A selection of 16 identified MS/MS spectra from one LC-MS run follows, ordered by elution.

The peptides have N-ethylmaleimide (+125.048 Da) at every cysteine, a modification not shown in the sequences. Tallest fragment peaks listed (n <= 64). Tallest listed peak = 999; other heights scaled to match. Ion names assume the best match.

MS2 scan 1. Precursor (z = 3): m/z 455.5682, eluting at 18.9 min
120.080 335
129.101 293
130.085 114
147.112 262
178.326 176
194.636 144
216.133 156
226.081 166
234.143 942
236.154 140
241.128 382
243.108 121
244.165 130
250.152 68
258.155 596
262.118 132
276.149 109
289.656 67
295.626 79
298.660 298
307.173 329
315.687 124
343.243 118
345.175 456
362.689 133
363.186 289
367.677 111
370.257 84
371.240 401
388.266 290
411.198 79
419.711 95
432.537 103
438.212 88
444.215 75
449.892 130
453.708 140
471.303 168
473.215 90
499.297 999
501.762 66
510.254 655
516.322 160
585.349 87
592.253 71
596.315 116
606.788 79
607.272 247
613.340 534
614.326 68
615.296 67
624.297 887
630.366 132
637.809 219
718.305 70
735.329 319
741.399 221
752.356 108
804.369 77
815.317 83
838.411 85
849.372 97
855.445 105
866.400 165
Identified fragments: {"y1 +K": 147.112, "y2 +S": 234.143, "y3 +E": 363.186, "y4 +F": 510.254, "y5 +N": 624.297, "y6 +Q": 752.356, "y7 +N": 866.400, "b2 +TR": 258.155, "b3 +I": 371.240, "b4 +Q": 499.297, "b4++": 250.152, "b5 +N": 613.340, "b5++": 307.173, "b6 +Q": 741.399, "b7 +N": 855.445, "b8++ +F": 501.762, "y1-H2O": 129.101, "y1-NH3": 130.085, "y2-H2O": 216.133, "y3-H2O": 345.175, "y5-NH3": 607.272, "y6-NH3": 735.329, "y6-H2O++": 367.677, "y7-NH3": 849.372, "b2-NH3": 241.128, "b5-NH3": 596.315, "b5-NH3++": 298.660, "b6-NH3++": 362.689, "b7-NH3": 838.411, "b7-NH3++": 419.711, "a3": 343.243, "a4": 471.303, "a5": 585.349, "prec-NH3+++": 449.892, "internal-QN": 243.108, "internal-NF": 262.118, "F immonium": 120.080}
Top candidate: TRIQNQNFESK
Probability: 0.99
Mass error: -1.2 ppm
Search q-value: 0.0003
Precursor neutral mass: 1363.683 Da

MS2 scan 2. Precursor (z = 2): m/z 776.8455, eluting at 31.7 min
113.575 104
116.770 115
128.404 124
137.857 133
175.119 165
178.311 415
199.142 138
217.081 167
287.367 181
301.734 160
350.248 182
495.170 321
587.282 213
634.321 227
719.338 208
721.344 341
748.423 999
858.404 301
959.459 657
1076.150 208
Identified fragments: {"y1 +R": 175.119, "y6": 634.321, "y7 +S": 721.344, "y8 +H": 858.404, "y9 +T": 959.459, "y11++ +DV": 587.282, "y13++ +TY": 719.338, "b2 +DT": 217.081, "b4 +YD": 495.170}
Top candidate: DTYDVTHSSGSLDR
Probability: 0.99
Mass error: -2.4 ppm
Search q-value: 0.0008
Precursor neutral mass: 1551.676 Da

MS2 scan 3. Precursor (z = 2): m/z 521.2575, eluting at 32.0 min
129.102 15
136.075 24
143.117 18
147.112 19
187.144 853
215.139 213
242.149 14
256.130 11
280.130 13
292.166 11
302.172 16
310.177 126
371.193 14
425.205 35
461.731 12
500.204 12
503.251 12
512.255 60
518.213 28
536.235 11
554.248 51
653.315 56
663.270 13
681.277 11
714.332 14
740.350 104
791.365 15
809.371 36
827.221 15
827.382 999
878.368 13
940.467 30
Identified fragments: {"y1 +K": 147.112, "y2 +Y": 310.177, "y3 +D": 425.205, "y4 +E": 554.248, "y5 +V": 653.315, "y6 +S": 740.350, "y7 +S": 827.382, "y8 +L": 940.467, "b2 +TL": 215.139, "b3 +S": 302.172, "y1-H2O": 129.102, "y2-H2O": 292.166, "y4-H2O": 536.235, "y7-H2O": 809.371, "y8-H2O++": 461.731, "b4-H2O": 371.193, "b7-H2O": 714.332, "a2": 187.144, "prec-H2O++": 512.255, "Y immonium": 136.075}
Top candidate: TLSSVEDYK
Probability: 0.99
Mass error: -2.1 ppm
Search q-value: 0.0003
Precursor neutral mass: 1040.500 Da

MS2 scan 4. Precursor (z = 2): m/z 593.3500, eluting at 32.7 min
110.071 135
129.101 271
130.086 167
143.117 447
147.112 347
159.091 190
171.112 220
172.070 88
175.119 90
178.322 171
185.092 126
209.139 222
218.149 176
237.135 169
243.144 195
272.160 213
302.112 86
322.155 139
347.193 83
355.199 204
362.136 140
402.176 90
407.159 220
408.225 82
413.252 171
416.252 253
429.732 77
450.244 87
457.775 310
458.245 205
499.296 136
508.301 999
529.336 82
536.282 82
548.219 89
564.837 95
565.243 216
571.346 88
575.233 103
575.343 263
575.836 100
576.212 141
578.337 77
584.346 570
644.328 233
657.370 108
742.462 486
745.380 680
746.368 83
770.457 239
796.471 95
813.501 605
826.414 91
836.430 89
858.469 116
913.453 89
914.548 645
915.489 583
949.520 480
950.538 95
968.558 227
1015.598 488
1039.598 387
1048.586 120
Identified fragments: {"y1 +K": 147.112, "y2 +A": 218.149, "y4 +PT": 416.252, "y5 +L": 529.336, "y7 +GR": 742.462, "y8 +A": 813.501, "y9 +T": 914.548, "y9++": 457.775, "y10 +T": 1015.598, "y10++": 508.301, "y11++ +L": 564.837, "b2 +GL": 171.112, "b3 +T": 272.160, "b7": 657.370, "b8 +L": 770.457, "b10 +PT": 968.558, "b11 +A": 1039.598, "y1-H2O": 129.101, "y1-NH3": 130.086, "y8-NH3": 796.471, "y10-H2O++": 499.296, "b4-H2O": 355.199, "b10-H2O": 950.538, "a2": 143.117, "prec-H2O++": 584.346}
Top candidate: GLTTAGRLPTAK
Probability: 0.99
Mass error: -1.9 ppm
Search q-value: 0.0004
Precursor neutral mass: 1184.685 Da

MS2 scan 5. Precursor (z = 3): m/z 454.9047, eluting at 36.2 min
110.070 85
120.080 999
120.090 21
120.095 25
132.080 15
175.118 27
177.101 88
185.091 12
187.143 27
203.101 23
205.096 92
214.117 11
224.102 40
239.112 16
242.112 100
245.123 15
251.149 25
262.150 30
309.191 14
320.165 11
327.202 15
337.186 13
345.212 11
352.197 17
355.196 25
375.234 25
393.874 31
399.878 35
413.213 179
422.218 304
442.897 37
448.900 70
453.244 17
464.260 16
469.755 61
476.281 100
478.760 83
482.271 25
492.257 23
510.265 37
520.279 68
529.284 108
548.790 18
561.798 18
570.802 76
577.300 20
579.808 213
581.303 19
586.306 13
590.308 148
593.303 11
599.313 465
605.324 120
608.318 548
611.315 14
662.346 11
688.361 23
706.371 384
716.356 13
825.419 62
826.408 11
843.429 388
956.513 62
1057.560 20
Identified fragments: {"y1 +R": 175.118, "y2 +S": 262.150, "y3 +I": 375.234, "y4 +T": 476.281, "y5 +E": 605.324, "y6 +T": 706.371, "y7 +H": 843.429, "y7++": 422.218, "y8 +I": 956.513, "y8++": 478.760, "y9 +T": 1057.560, "y9++": 529.284, "y10++ +T": 579.808, "y11++ +G": 608.318, "b2 +FG": 205.096, "b5 +TTI": 520.279, "y2-NH3": 245.123, "y6-H2O": 688.361, "y7-H2O": 825.419, "y7-NH3": 826.408, "y7-H2O++": 413.213, "y8-H2O++": 469.755, "y10-H2O++": 570.802, "y11-H2O++": 599.313, "b6-H2O++": 320.165, "a2": 177.101, "prec-H2O+++": 448.900, "internal-TT-H2O": 185.091, "internal-TT": 203.101, "internal-HT": 239.112, "internal-IH": 251.149, "internal-TIH": 352.197, "internal-TTIH": 453.244, "H immonium": 110.070, "F immonium": 120.080}
Top candidate: FGTTIHTETISR
Probability: 0.99
Mass error: -1.2 ppm
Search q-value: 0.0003
Precursor neutral mass: 1361.692 Da

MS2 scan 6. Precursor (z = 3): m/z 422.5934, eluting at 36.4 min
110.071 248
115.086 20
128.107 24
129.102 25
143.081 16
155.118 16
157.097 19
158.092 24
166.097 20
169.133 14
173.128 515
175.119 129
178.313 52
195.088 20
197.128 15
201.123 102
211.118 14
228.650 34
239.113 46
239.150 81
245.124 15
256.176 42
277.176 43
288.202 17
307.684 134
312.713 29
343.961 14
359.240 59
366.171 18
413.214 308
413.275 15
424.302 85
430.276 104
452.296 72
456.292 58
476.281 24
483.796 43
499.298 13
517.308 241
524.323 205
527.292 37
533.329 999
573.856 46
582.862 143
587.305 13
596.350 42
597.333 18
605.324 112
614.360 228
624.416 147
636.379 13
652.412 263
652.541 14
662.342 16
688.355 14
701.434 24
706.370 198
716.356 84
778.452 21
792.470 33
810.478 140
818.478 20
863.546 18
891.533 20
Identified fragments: {"y1 +R": 175.119, "y2 +I": 288.202, "y3 +A": 359.240, "y4 +A": 430.276, "y5 +S": 517.308, "y6 +P": 614.360, "y6++": 307.684, "y8 +PV": 810.478, "y9++ +R": 483.796, "y10++ +V": 533.329, "y11++ +V": 582.862, "b2 +TV": 201.123, "b4 +VR": 456.292, "b4++": 228.650, "b5++ +P": 277.176, "b6 +V": 652.412, "y1-NH3": 158.092, "y5-H2O": 499.298, "y6-H2O": 596.350, "y6-NH3": 597.333, "y8-H2O": 792.470, "y10-H2O++": 524.323, "y11-H2O++": 573.856, "a2": 173.128, "a6": 624.416, "internal-AA-CO": 115.086, "internal-AA": 143.081, "internal-PV-CO": 169.133, "internal-PV": 197.128, "internal-VR": 256.176, "internal-VVRP": 452.296}
Top candidate: TVVRPVPSAAIR
Probability: 0.99
Mass error: -2.5 ppm
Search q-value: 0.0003
Precursor neutral mass: 1264.758 Da

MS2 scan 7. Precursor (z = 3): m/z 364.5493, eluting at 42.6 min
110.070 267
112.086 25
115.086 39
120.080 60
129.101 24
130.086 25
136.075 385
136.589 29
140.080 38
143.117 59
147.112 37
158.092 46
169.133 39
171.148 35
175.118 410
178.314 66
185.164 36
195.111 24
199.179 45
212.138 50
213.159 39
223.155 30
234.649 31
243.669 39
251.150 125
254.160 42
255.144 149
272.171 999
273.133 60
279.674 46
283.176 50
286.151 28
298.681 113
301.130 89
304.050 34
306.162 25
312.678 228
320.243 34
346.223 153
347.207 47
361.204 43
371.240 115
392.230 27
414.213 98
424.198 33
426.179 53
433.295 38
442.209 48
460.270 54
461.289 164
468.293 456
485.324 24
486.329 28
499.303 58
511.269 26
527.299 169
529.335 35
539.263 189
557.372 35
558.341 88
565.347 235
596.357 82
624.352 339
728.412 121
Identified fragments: {"y1 +R": 175.118, "y2 +P": 272.171, "y2++": 136.589, "y3 +V": 371.240, "y4 +P": 468.293, "y4++": 234.649, "y5 +P": 565.347, "y5++": 283.176, "y6 +Y": 728.412, "b4": 527.299, "b5 +P": 624.352, "b5++": 312.678, "b6++ +P": 361.204, "y1-NH3": 158.092, "y2-H2O": 254.160, "y2-NH3": 255.144, "b3-H2O": 346.223, "a2": 199.179, "a4": 499.303, "a5": 596.357, "internal-PP": 195.111, "internal-LH-CO": 223.155, "internal-LH": 251.150, "internal-HY-CO": 273.133, "internal-HY": 301.130, "internal-LHY": 414.213, "internal-LHYP": 511.269, "H immonium": 110.070, "R-NH3 immonium": 112.086, "Y immonium": 136.075}
Top candidate: LLHYPPVPR
Probability: 0.99
Mass error: -2.4 ppm
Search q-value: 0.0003
Precursor neutral mass: 1090.626 Da

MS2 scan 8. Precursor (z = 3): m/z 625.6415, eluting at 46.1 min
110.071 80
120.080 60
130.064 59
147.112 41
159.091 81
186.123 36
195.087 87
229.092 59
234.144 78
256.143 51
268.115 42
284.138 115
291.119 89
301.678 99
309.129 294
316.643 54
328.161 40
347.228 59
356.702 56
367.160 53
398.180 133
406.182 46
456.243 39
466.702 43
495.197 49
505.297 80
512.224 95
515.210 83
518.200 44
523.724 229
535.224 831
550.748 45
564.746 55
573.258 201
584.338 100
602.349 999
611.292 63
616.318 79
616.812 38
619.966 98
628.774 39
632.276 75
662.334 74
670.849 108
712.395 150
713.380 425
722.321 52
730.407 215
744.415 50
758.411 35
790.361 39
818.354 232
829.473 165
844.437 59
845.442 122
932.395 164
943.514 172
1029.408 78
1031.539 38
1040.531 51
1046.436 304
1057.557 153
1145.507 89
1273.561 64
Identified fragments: {"y1 +K": 147.112, "y2 +S": 234.144, "y3 +L": 347.228, "y5 +GT": 505.297, "y6 +P": 602.349, "y6++": 301.678, "y7 +Q": 730.407, "y8 +V": 829.473, "y9 +N": 943.514, "y10 +N": 1057.557, "y12++ +PW": 670.849, "b2 +HG": 195.087, "b3 +N": 309.129, "b4 +P": 406.182, "b5 +E": 535.224, "b5++": 268.115, "b6 +P": 632.276, "b6++": 316.643, "b7 +W": 818.354, "b8 +N": 932.395, "b8++": 466.702, "b9 +N": 1046.436, "b9++": 523.724, "b10 +V": 1145.507, "b10++": 573.258, "b11 +Q": 1273.561, "y6-H2O": 584.338, "y7-H2O": 712.395, "y7-NH3": 713.380, "y7-H2O++": 356.702, "y10-NH3": 1040.531, "y12-NH3++": 662.334, "b3-H2O": 291.119, "b5-NH3": 518.200, "b9-NH3": 1029.408, "b9-NH3++": 515.210, "b10-NH3++": 564.746, "b11-NH3++": 628.774, "a7": 790.361, "prec-NH3+++": 619.966, "internal-NN": 229.092, "internal-PW-CO": 256.143, "internal-PW": 284.138, "internal-NNV": 328.161, "internal-PWN": 398.180, "internal-PGTLS": 456.243, "internal-PWNN": 512.224, "internal-PWNNV": 611.292, "H immonium": 110.071, "W immonium": 159.091}
Top candidate: HGNPEPWNNVQPGTLSK
Probability: 0.99
Mass error: -2.4 ppm
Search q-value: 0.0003
Precursor neutral mass: 1873.903 Da

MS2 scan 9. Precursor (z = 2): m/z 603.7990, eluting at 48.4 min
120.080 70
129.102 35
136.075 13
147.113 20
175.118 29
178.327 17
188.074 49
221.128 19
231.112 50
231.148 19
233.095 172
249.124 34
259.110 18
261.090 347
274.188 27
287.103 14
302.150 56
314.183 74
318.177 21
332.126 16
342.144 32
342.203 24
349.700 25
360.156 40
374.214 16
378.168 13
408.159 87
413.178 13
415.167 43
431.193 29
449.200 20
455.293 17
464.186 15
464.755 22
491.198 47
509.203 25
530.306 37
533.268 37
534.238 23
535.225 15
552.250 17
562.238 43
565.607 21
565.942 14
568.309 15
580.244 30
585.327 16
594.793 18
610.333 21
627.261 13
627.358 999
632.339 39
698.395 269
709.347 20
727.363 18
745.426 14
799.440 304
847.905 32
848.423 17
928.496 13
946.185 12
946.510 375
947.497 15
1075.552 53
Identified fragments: {"y1 +R": 175.118, "y3 +QA": 374.214, "y5 +GV": 530.306, "y6 +P": 627.358, "y6++": 314.183, "y7 +A": 698.395, "y7++": 349.700, "y8 +T": 799.440, "y9 +F": 946.510, "y10 +E": 1075.552, "b2 +ME": 261.090, "b3 +F": 408.159, "b4 +T": 509.203, "b5 +A": 580.244, "y6-NH3": 610.333, "y9-H2O": 928.496, "y9-H2O++": 464.755, "b4-H2O": 491.198, "b5-H2O": 562.238, "a2": 233.095, "a5": 552.250, "prec-H2O++": 594.793, "internal-FT-CO": 221.128, "internal-FT-H2O": 231.112, "internal-FT": 249.124, "internal-EFT-H2O": 360.156, "internal-EFT": 378.168, "internal-EFTA": 449.200, "F immonium": 120.080}
Top candidate: MEFTAPGVQAR
Probability: 0.99
Mass error: -2.4 ppm
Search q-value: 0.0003
Precursor neutral mass: 1205.583 Da

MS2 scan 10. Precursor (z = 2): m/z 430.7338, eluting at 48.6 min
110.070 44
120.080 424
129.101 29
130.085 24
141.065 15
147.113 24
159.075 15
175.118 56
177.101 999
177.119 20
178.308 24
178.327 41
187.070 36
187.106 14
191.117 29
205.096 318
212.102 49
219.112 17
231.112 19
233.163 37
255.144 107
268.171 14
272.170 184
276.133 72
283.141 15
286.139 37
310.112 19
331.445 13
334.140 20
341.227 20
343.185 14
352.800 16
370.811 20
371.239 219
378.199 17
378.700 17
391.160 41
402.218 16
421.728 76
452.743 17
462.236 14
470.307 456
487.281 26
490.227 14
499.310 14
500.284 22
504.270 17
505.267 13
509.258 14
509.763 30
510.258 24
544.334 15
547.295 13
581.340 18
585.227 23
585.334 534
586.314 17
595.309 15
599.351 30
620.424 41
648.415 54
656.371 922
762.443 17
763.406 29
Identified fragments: {"y1 +R": 175.118, "y2 +P": 272.170, "y3 +V": 371.239, "y4 +V": 470.307, "y5 +D": 585.334, "y6 +A": 656.371, "y7++ +F": 402.218, "b2 +GF": 205.096, "b3 +A": 276.133, "b4 +D": 391.160, "b5 +V": 490.227, "y2-NH3": 255.144, "a2": 177.101, "a5": 462.236, "prec-H2O++": 421.728, "internal-AD-CO": 159.075, "internal-AD": 187.070, "internal-FA-CO": 191.117, "internal-FA": 219.112, "internal-ADV": 286.139, "internal-FAD": 334.140, "F immonium": 120.080}
Top candidate: GFADVVPR
Probability: 0.99
Mass error: -2.5 ppm
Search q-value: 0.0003
Precursor neutral mass: 859.453 Da

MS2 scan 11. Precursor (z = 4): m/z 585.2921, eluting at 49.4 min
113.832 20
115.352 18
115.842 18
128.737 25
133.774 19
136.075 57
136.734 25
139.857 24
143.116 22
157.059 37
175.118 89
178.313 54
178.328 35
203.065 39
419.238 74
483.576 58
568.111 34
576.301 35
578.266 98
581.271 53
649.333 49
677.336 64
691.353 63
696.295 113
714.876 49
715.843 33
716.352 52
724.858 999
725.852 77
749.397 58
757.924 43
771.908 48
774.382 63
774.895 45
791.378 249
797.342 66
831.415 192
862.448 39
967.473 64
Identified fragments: {"y1 +R": 175.118, "y4 +ENY": 581.271, "y5 +D": 696.295, "y6 +T": 797.342, "y12++": 724.858, "y12+++": 483.576, "y14++ +NV": 831.415, "b5": 578.266, "b6 +V": 677.336, "b7 +N": 791.378, "b13++": 714.876, "y12-NH3++": 716.352, "Y immonium": 136.075}
Top candidate: GRNYSVNVPLRDGITDENYR
Probability: 0.90
Mass error: -2.9 ppm
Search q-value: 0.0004
Precursor neutral mass: 2337.139 Da

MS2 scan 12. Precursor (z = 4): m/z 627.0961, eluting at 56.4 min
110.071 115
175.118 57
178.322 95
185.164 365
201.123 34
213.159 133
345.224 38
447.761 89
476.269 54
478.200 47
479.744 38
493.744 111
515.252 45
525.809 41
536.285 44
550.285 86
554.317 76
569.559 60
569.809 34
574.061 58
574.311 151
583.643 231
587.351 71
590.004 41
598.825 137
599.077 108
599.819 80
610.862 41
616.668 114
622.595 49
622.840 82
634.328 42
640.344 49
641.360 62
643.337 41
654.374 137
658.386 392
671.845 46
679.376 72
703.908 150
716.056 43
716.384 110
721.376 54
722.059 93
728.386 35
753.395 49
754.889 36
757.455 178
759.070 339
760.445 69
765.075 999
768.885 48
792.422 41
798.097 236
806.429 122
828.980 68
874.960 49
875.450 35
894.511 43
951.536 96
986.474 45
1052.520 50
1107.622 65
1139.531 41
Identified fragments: {"y1 +R": 175.118, "y3 +AV": 345.224, "y5 +LE": 587.351, "y6 +A": 658.386, "y7 +V": 757.455, "y8 +H": 894.511, "y8++": 447.761, "y9 +G": 951.536, "y9++": 476.269, "y10++ +V": 525.809, "y11 +G": 1107.622, "y11++": 554.317, "y12++ +L": 610.862, "y13++ +S": 654.374, "y14++ +V": 703.908, "y15++ +L": 760.445, "y16++ +H": 828.980, "y18+++ +HQ": 641.360, "y19+++ +N": 679.376, "y20+++ +Q": 722.059, "y21+++ +E": 765.075, "y21++++": 574.061, "y22+++ +V": 798.097, "y22++++": 598.825, "b2 +LV": 213.159, "b8": 986.474, "b8++": 493.744, "b9++ +L": 550.285, "b10++ +V": 599.819, "b11++ +S": 643.337, "b13++ +LG": 728.386, "b15++ +VG": 806.429, "b16++ +H": 874.960, "b16+++": 583.643, "b17+++ +V": 616.668, "b18+++ +A": 640.344, "b11-H2O++": 634.328, "a2": 185.164, "prec-H2O++++": 622.595, "prec-NH3++++": 622.840, "internal-SL": 201.123, "H immonium": 110.071, "y21++++ isotope": 574.311, "y22++++ isotope": 599.077}
Top candidate: LVEQNHQHLVSLGVGHVALEAVR
Probability: 0.99
Mass error: -2.3 ppm
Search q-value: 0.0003
Precursor neutral mass: 2504.355 Da

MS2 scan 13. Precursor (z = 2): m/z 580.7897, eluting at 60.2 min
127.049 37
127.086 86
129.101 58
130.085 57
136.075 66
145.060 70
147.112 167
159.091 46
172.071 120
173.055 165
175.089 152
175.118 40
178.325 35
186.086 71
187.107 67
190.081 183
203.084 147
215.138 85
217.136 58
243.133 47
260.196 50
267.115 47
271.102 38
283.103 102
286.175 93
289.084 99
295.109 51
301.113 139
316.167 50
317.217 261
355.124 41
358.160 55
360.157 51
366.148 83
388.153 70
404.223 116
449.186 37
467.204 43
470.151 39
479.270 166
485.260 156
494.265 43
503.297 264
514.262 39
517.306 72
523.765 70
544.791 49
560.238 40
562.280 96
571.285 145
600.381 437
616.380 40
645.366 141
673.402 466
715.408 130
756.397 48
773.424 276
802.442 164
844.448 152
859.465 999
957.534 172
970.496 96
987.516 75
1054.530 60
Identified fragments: {"y1 +R": 175.118, "y3 +TQ": 404.223, "y4 +L": 517.306, "y5 +Q": 645.366, "y6 +Q": 773.424, "y8 +DV": 987.516, "y8++": 494.265, "b2 +(+42.01)-MD": 289.084, "b3 +V": 388.153, "y6-NH3": 756.397, "y8-NH3": 970.496, "y8-H2O++": 485.260, "a3": 360.157}
Top candidate: (+42.01)-MDVQQLTQR
Probability: 0.95
Mass error: -0.6 ppm
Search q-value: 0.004
Precursor neutral mass: 1159.565 Da
Probable co-eluting peptide: DGQGEGLWGLK, 2+, precursor 580.29. Ions: y1 147.112, b2 173.055, y2 260.196, b3 301.113, y3 317.217, y4 503.297, y5 616.380, y6 673.402, y7 802.442, y8 859.465

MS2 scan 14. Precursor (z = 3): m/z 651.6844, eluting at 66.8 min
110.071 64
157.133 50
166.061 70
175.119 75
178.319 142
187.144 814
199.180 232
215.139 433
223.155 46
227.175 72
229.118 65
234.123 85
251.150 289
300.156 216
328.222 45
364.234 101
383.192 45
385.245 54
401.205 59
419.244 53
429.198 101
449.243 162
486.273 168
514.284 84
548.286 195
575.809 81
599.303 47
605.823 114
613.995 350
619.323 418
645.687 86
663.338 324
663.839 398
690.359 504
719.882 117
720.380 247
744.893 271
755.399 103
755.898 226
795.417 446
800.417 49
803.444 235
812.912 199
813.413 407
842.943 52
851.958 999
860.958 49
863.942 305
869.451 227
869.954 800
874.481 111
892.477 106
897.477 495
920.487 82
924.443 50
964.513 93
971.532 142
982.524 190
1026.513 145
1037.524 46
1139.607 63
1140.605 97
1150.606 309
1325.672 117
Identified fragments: {"y1 +R": 175.119, "y3 +MI": 419.244, "y4 +E": 548.286, "y5 +A": 619.323, "y6 +A": 690.359, "y7 +L": 803.444, "y8 +A": 874.481, "y9 +P": 971.532, "y9++": 486.273, "y16++": 863.942, "y17++ +I": 920.487, "y17+++": 613.995, "b2 +LI": 227.175, "b9": 982.524, "b11 +PA": 1150.606, "b11++": 575.809, "b9-H2O": 964.513, "a2": 199.180, "prec-H2O+++": 645.687, "H immonium": 110.071}
Top candidate: LISTLHESTPALAAEMIR
Probability: 0.98
Mass error: -4.5 ppm
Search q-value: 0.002
Precursor neutral mass: 1952.031 Da

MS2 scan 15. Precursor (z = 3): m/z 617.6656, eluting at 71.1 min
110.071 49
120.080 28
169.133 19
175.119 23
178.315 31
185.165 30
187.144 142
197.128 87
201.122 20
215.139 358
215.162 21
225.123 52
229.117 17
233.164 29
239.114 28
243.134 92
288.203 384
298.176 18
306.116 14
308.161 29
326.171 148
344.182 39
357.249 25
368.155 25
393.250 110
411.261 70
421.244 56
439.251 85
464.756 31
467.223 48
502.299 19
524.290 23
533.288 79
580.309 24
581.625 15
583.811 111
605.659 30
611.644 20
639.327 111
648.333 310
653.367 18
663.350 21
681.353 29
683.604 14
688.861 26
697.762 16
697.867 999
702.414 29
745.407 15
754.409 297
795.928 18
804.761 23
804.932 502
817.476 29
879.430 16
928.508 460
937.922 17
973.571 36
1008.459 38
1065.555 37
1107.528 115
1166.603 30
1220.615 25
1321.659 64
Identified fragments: {"y1 +R": 175.119, "y2 +L": 288.203, "y4 +VD": 502.299, "y6 +SI": 702.414, "y8 +PE": 928.508, "y8++": 464.756, "y9++ +H": 533.288, "y10++ +T": 583.811, "y11++ +E": 648.333, "y12++ +V": 697.867, "y13++ +I": 754.409, "y14++ +T": 804.932, "b2 +EL": 243.134, "b3 +T": 344.182, "y11-H2O++": 639.327, "y12-H2O++": 688.861, "y13-H2O++": 745.407, "y14-H2O++": 795.928, "b2-H2O": 225.123, "b3-H2O": 326.171, "b4-H2O": 439.251, "a2": 215.139, "internal-SI": 201.122, "internal-VE": 229.117, "internal-TH": 239.114, "internal-ETH": 368.155, "internal-VETH": 467.223, "H immonium": 110.071}
Top candidate: ELTIVETHPESIVDLR
Probability: 0.99
Mass error: -1.9 ppm
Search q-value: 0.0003
Precursor neutral mass: 1849.975 Da

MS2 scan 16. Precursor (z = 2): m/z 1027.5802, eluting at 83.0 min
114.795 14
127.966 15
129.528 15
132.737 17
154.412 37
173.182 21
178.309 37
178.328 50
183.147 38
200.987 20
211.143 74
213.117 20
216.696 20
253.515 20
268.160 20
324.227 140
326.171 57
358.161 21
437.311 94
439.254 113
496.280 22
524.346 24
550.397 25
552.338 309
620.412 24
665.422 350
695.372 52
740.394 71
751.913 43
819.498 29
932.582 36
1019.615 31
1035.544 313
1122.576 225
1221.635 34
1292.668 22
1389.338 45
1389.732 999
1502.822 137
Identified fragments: {"y7": 740.394, "y10 +PPT": 1035.544, "y11 +S": 1122.576, "y12 +V": 1221.635, "y14 +PA": 1389.732, "y14++": 695.372, "y15 +L": 1502.822, "y15++": 751.913, "b3 +LDP": 326.171, "b4 +L": 439.254, "b5 +L": 552.338, "b6 +L": 665.422, "b9 +PAV": 932.582, "b10 +S": 1019.615, "a5": 524.346, "internal-PL-CO": 183.147, "internal-PL": 211.143, "internal-PLL": 324.227, "internal-PLLL": 437.311}
Top candidate: LDPLLLPAVSPPTPSNPTPK
Probability: 0.90
Mass error: -0.0 ppm
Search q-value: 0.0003
Precursor neutral mass: 2053.146 Da

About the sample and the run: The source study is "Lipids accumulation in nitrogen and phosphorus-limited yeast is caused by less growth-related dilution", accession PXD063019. Species in the dataset: Yarrowia lipolytica and Rhodotorula toruloides. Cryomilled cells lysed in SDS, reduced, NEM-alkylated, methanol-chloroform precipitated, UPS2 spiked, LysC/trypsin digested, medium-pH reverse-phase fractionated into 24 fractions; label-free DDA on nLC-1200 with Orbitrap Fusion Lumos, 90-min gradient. Cleaved with trypsin. The method of fragmentation was HCD.